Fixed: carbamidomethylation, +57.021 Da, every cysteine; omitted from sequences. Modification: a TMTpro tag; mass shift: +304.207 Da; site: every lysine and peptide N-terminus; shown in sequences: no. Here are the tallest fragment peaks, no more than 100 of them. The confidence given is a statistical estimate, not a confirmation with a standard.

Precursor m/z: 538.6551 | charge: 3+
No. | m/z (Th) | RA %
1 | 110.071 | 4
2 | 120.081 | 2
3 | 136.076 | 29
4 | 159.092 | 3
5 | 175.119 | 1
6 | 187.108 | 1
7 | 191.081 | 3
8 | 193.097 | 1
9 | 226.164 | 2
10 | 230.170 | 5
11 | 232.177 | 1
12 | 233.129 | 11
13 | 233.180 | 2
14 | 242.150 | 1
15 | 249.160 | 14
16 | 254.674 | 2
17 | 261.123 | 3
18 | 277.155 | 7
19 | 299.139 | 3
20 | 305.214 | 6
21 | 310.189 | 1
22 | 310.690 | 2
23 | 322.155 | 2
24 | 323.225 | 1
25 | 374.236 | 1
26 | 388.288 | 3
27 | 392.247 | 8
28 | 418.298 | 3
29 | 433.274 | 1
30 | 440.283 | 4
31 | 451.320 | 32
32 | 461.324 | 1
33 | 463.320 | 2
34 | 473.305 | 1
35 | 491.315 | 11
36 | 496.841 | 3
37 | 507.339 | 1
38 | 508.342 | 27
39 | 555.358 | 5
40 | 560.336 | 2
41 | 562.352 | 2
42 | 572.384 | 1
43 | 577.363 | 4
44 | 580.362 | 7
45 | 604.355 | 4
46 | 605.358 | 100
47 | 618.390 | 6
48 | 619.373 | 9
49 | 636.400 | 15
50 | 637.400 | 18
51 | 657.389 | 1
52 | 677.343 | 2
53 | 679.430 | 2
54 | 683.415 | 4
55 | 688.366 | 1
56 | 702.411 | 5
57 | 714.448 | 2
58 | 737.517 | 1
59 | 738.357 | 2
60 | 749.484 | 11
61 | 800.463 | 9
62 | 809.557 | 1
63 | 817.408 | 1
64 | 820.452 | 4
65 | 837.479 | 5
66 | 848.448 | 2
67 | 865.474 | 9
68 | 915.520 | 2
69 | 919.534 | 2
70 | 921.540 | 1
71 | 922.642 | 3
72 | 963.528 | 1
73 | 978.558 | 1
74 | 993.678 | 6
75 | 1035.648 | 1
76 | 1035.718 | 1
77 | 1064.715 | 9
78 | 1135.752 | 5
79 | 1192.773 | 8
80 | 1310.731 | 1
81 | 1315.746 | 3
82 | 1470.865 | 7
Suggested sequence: SVNPYLQGK (99%)
Formula: C61[13C]14H122N14[15N]4O20 | Calculated mass: 1612.9434 Da | Precursor error: +0.1 ppm | From protein: Neuroendocrine protein 7B2 (Scg5, P27682) | Location: 180-188 | Residues the ladder does not order: none
Annotation: immonium Y = 136.08, y1^2 = 226.16, PY-CO internal = 233.13, LQ internal = 242.15, YL-CO internal = 249.16, y2^2 = 254.67, PY internal = 261.12, YL internal = 277.16, whole tag = 305.21, y3-NH3^2 = 310.19, b1 = 392.25, y1 = 451.32, a2 = 463.32, b2-H2O = 473.31, b2 = 491.32, y2 = 508.34, a3 = 577.36, b3 = 605.36, y3-H2O = 618.39, y3-NH3 = 619.37, y3 = 636.40, b4 = 702.41, y4 = 749.48, a5 = 837.48, b5-NH3 = 848.45, b5 = 865.47, b6 = 978.56

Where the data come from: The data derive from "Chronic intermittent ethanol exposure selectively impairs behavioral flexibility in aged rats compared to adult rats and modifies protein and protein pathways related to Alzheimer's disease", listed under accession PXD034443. The sample under study is from Rattus norvegicus. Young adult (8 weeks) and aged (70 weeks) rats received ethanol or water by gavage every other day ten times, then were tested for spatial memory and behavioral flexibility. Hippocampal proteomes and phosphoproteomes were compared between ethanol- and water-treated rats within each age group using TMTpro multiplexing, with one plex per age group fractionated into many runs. Experimental condition: material: hippocampus; time: young adult (8 weeks old at start); tmt mix: ethanol gavage and water gavage rats; fraction: 12. Proteolysis was carried out with trypsin. The mass spectrometer was Q Exactive HF.